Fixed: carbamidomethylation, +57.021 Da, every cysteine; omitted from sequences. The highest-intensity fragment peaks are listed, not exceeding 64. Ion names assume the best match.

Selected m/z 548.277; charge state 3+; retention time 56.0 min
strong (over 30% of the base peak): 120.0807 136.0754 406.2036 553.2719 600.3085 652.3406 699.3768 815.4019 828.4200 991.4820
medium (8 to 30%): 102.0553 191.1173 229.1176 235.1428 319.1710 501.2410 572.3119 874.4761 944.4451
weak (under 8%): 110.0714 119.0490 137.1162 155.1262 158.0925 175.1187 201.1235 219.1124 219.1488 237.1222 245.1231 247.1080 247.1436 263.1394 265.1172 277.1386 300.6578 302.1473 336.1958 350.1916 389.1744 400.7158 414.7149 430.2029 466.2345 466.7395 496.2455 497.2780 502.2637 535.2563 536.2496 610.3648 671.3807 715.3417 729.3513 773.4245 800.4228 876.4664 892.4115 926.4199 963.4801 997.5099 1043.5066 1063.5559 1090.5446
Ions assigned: 175.1187 is y1 +R | 319.1710 is y3 +GS | 406.2036 is y4 +S | 553.2719 is y5 +F | 277.1386 is y5++ | 652.3406 is y6 +V | 815.4019 is y7 +Y | 944.4451 is y8 +E | 1043.5066 is y9 +V | 430.2029 is b4 | 501.2410 is b5 +A | 600.3085 is b6 +V | 300.6578 is b6++ | 699.3768 is b7 +V | 350.1916 is b7++ | 828.4200 is b8 +E | 414.7149 is b8++ | 991.4820 is b9 +Y | 496.2455 is b9++ | 1090.5446 is b10 +V | 158.0925 is y1-NH3 | 245.1231 is y2-NH3 | 302.1473 is y3-NH3 | 389.1744 is y4-NH3 | 535.2563 is y5-H2O | 536.2496 is y5-NH3 | 572.3119 is a6 | 671.3807 is a7 | 800.4228 is a8 | 201.1235 is internal-VE-CO | 219.1488 is internal-VF-CO | 229.1176 is internal-VE | 235.1428 is internal-YV-CO | 247.1436 is internal-VF | 263.1394 is internal-YV | 102.0553 is imm E | 120.0807 is imm F | 136.0754 is imm Y
Best match: GRSEAVVEYVFSGSR 0.99
Modified residues: none
Elemental formula: C71H111N21O24
Calculated mass: 1641.8111 Da
Backbone bonds with an ion: 10 of 14
Species: Homo sapiens
Measured neutral mass: 1641.809 Da
Stretches of unproven order: G1-E4, G13-S14

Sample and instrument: The sample derives from Homo sapiens. The sample: extract: whole proteome; method: triplex SILAC (light/medium/heavy), basic reversed-phase fractionation, Q Exactive; silac mix: light lenalidomide 1 uM, medium lenalidomide 10 uM, heavy DMSO; fraction: 09. Fragmentation by HCD.